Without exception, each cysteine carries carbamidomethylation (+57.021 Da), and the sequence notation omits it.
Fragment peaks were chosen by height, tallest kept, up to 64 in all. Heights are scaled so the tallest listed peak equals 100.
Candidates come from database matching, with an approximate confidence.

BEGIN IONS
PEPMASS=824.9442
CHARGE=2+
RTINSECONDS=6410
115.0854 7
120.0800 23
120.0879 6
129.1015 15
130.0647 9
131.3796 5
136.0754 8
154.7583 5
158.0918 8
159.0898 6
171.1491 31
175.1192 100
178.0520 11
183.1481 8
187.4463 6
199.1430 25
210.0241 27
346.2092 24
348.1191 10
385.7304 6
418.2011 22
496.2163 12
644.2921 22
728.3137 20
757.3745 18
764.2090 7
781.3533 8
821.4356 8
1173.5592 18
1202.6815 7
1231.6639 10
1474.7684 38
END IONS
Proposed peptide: VVFLNYRLPEQDR (firm, 99%)
Formula: C75H117N21O21 | Calculated monoisotopic mass: 1647.8733 Da | Precursor error: +0.3 ppm | Intensity explained: 65% | Cleavages seen: 6 of 12 | Species: Leishmania tarentolae | Neutral mass: 1647.874 Da
Labelled peaks:
* 120.0800 = imm F
* 136.0754 = imm Y
* 158.0918 = y1-NH3
* 171.1491 = a2
* 175.1192 = y1
* 199.1430 = b2
* 346.2092 = b3
* 418.2011 = y3
* 644.2921 = y5
* 757.3745 = y6
* 1173.5592 = y9-NH3
* 1231.6639 = b10
* 1474.7684 = b12

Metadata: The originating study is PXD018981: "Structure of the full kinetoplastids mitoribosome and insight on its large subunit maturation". Species listed for the study: Leishmania tarentolae and Trypanosoma cruzi cruzi. Protease used: trypsin. Acquisition was done on Q Exactive.